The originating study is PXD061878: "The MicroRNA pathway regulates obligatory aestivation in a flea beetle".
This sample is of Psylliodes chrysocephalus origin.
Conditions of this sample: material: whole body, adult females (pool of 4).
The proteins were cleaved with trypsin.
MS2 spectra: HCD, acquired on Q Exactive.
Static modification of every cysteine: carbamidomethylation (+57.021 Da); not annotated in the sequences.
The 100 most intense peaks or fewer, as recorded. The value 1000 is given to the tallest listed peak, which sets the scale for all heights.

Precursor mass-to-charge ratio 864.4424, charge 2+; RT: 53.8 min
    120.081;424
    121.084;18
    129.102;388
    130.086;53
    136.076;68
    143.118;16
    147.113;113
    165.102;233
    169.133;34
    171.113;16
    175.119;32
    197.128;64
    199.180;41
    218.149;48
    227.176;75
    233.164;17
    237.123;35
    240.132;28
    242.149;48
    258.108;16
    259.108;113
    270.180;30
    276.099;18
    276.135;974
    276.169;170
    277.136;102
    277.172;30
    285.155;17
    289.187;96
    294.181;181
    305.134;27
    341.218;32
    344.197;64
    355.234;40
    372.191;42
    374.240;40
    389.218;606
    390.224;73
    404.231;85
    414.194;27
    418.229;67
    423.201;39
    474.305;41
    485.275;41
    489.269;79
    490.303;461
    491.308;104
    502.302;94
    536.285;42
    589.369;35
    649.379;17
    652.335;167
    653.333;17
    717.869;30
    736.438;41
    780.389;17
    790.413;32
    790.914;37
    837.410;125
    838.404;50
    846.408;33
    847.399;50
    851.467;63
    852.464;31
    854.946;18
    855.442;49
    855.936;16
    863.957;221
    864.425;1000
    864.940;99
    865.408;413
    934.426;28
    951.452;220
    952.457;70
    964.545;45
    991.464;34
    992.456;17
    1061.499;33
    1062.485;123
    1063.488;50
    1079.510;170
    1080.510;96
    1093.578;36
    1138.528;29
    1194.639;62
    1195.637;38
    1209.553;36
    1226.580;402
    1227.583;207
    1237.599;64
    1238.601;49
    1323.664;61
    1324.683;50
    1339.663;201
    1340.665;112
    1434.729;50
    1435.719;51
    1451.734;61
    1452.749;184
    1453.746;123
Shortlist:
  FQLLFQNGQYAEAAK (99%)
PTMs: none; Calculated monoisotopic mass: 1726.8679 Da; Error: +1.4 ppm; Source protein: Clathrin heavy chain (PSYICH_LOCUS11920, A0A9P0GDL2); Measured neutral mass: 1726.870 Da; Residues whose order the peaks leave open: none
Peak annotations:
m/z 120.081: immonium F
m/z 121.084: immonium F M+1
m/z 129.102: y1-18
m/z 130.086: y1-17
m/z 136.076: immonium Y
m/z 147.113: y1
m/z 199.180: internal LL-28
m/z 218.149: y2
m/z 227.176: internal LL
m/z 242.149: internal QL
m/z 259.108: b2-17
m/z 276.135: b2
m/z 277.136: b2 M+1
m/z 289.187: y3
m/z 355.234: internal QLL
m/z 372.191: b3-17
m/z 389.218: b3
m/z 390.224: b3 M+1
m/z 418.229: y4
m/z 474.305: a4
m/z 485.275: b4-17
m/z 489.269: y5
m/z 502.302: b4
m/z 652.335: y6
m/z 653.333: y6 M+1
m/z 717.869: y13-18(2+)
m/z 780.389: y7
m/z 790.914: y14(2+)
m/z 837.410: y8
m/z 855.442: precursor-18(2+)
m/z 855.936: precursor-18(2+) M+1
m/z 934.426: y9-17
m/z 951.452: y9
m/z 952.457: y9 M+1
m/z 1061.499: y10-18
m/z 1062.485: y10-17
m/z 1063.488: y10-17 M+1
m/z 1079.510: y10
m/z 1080.510: y10 M+1
m/z 1209.553: y11-17
m/z 1226.580: y11
m/z 1227.583: y11 M+1
m/z 1339.663: y12
m/z 1340.665: y12 M+1
m/z 1434.729: y13-18
m/z 1435.719: y13-17
m/z 1452.749: y13
m/z 1453.746: y13 M+1